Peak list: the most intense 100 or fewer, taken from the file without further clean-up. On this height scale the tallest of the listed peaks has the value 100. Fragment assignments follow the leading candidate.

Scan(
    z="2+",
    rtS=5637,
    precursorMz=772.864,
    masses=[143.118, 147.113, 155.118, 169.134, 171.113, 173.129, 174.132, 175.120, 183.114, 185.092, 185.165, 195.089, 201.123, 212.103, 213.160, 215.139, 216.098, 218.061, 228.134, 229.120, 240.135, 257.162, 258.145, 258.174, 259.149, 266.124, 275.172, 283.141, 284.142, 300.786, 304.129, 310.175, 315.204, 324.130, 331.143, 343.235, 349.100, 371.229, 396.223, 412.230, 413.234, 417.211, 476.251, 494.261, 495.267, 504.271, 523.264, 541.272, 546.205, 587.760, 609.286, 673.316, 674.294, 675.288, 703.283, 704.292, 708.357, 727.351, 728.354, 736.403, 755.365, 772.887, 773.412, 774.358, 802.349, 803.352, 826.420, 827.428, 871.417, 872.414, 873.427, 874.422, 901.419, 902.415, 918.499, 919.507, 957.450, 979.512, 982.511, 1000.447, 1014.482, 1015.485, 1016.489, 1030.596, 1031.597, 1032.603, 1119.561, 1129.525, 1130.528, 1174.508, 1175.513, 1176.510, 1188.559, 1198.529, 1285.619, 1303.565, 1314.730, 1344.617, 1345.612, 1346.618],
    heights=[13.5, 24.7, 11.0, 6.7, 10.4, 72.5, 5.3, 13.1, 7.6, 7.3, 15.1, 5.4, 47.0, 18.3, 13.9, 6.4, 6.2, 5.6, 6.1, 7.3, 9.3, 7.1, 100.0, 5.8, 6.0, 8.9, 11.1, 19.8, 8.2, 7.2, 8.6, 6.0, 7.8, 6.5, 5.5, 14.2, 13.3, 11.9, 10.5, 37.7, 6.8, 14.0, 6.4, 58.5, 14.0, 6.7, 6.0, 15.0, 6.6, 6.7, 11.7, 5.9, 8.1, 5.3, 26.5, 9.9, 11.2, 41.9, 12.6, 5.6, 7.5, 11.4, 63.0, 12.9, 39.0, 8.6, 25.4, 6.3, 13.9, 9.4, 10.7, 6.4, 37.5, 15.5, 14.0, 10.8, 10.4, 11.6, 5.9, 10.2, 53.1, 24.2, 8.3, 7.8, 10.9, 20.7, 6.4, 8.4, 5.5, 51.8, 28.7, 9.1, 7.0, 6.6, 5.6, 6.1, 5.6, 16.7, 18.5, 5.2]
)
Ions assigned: y1+ +K (147.11); y2+ +Q (275.17); y3+ +H (412.23); y4+ +E (541.27); y5+ +W (727.35); y6+ +V (826.42); y8+ +GM (1014.48); y9+ +C(cam) (1174.51); y9++ (587.76); y11+ +GL (1344.62); b2+ +SL (201.12); b3+ +G (258.15); b4+ +L (371.23); y2-H2O+ (257.16); y4-H2O+ (523.26); b2-H2O+ (183.11); b3-H2O+ (240.14); a2+ (173.13); a4+ (343.24); internal-LG-CO (143.12); internal-LG (171.11); internal-C(cam)G (218.06); internal-HQ (266.12); internal-GLC(cam) (331.14); internal-C(cam)GM (349.10); a2+ 13C (174.13); b3+ 13C (259.15); y3+ 13C (413.23); y5+ 13C (728.35); y6+ 13C (827.43); y8+ 13C (1015.49); y8+ 13C2 (1016.49); y9+ 13C (1175.51); y9+ 13C2 (1176.51); y11+ 13C (1345.61); y11+ 13C2 (1346.62)
First choice: SLGLC(cam)GMVWEHQK (0.90)
Bonds covered: 10 of 12
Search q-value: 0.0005
Order not fixed by the main ion series: S1-L2, G6-M7

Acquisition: Source organism: Rattus norvegicus. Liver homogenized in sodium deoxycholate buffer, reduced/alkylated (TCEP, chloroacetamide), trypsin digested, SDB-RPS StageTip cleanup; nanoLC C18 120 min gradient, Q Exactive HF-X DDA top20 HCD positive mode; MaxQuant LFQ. Conditions of this sample: strain: Sprague-Dawley; material: liver; treatment: disulfiram; dose: 100 mg/kg body weight; medium: standard diet; time: 12 weeks. The digest was prepared with trypsin. Fragmentation type: HCD.